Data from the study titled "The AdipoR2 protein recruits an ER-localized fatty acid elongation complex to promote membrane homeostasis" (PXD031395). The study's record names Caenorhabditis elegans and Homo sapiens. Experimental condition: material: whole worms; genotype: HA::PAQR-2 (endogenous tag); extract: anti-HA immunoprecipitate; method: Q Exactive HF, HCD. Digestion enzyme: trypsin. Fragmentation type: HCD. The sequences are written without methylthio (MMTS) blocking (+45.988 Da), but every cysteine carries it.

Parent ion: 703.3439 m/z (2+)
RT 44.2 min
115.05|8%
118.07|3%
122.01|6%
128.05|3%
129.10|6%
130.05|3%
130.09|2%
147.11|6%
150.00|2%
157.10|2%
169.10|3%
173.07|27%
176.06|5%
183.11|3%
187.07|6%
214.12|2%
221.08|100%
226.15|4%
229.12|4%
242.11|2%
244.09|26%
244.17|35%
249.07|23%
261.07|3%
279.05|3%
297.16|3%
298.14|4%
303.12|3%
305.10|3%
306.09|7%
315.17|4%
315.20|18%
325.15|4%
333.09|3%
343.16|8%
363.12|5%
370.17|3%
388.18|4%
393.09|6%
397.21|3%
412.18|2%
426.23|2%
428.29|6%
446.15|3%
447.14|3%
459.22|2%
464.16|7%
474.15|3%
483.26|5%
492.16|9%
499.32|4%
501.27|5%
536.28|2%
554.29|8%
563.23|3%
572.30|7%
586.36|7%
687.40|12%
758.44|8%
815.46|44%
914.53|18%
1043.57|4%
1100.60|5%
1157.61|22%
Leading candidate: CVGGEVGATSALAPK
Estimated confidence: 99%
Mods: only the fixed ones; Calculated monoisotopic mass: 1404.6741 Da; Precursor error: -0.6 ppm; Share of listed intensity explained: 76%; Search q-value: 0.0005; Protein match: Large ribosomal subunit protein uL11 (rpl-12, P61866); Position in protein: 17-31; Organism: Caenorhabditis elegans
Annotated peaks: 221.08 a2; 815.46 y9; 244.17 y2; 244.09 GGE internal; 249.07 b2; 1157.61 y13; 914.53 y10; 315.20 y3; 687.40 y7; 492.16 b5; 343.16 VGGE internal; 115.05 GG internal; 758.44 y8; 306.09 b3; 586.36 y6; 464.16 a5; 428.29 y4; 147.11 y1; 129.10 y1-H2O; 122.01 a1; 187.07 GE internal; 363.12 b4; 1100.60 y12; 226.15 y2-H2O; 1043.57 y11; 499.32 y5; 229.12 EV internal; 169.10 AP internal; 474.15 b5-H2O; 130.09 y1-NH3; 214.12 VGG internal; 157.10 VG internal